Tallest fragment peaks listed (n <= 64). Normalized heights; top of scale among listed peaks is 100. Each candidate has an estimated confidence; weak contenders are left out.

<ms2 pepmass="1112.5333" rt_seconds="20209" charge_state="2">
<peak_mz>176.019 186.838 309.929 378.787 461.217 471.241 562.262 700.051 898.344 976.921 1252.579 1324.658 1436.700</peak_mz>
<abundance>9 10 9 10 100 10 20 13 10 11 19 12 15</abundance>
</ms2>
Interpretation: VGPSFQGDIAIDDISFTPGC[+57.0215]K
Chance of being right: 0.60
Precursor neutral mass: 2223.052 Da
Explained peaks: 461.217: y4, 562.262: y5, 1252.579: y11, 1436.700: y13

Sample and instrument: In terms of species, the sample is from Trichoplax sp. H2. Sample details: material: whole animals. The protein sample was treated with trypsin for digestion. The peptide ions were fragmented by HCD; the mass spectrometer was Q Exactive.